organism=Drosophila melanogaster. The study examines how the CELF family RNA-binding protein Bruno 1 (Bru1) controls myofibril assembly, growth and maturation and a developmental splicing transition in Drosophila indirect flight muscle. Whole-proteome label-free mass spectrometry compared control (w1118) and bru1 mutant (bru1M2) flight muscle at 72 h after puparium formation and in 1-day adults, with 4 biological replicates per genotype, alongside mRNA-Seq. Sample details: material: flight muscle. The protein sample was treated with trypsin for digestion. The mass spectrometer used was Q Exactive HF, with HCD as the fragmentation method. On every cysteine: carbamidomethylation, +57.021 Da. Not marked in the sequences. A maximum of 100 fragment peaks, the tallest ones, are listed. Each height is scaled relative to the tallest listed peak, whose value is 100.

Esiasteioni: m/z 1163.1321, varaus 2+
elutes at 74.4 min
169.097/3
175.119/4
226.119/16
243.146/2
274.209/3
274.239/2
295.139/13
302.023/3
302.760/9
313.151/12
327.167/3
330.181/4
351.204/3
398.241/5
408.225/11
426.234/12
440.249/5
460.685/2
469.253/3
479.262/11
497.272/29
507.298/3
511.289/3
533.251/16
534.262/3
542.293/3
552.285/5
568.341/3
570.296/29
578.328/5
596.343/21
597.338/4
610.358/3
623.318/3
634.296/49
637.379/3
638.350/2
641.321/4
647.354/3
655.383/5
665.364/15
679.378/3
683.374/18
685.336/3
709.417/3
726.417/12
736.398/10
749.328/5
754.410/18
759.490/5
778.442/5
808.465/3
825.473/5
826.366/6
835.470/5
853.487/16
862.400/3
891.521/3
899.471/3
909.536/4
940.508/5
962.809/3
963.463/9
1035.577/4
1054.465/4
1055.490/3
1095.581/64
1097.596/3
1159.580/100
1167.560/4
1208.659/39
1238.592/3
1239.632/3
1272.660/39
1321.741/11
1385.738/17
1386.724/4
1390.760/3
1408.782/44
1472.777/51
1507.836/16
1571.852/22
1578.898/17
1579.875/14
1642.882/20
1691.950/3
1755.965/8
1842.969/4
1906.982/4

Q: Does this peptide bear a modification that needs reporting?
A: Yep: oxidation on M21.

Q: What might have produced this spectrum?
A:
  SGLPAGSLAVSILPVTLDTPM[+15.9949]NR [very strong, 99%]

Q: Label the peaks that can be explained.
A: int. PA (169.097), y1+ (175.119), int. PAG (226.119), int. PAGS (313.151), a5+ (398.241), b5-H2O+ (408.225), b5+ (426.234), y4-CH4SO+ (469.253), int. PAGSLA (497.272), y4+ (533.251), a7+ (542.293), b7-H2O+ (552.285), b7+ (570.296), y5+ (634.296), b8-H2O+ (665.364), b8+ (683.374), a9+ (726.417), b9-H2O+ (736.398), y6+ (749.328), b9+ (754.410), b10-H2O+ (835.470), b10+ (853.487), y7+ (862.400), b11+ (940.508), y8+ (963.463), b12-H2O+ (1035.577), y10-CH4SO+ (1095.581), y10+ (1159.580), y11-CH4SO+ (1208.659), y11+ (1272.660), y12-CH4SO+ (1321.741), y12+ (1385.738), y13-CH4SO+ (1408.782), y13+ (1472.777), y14+ (1571.852), y15+ (1642.882), b18+ (1691.950), y16+ (1755.965)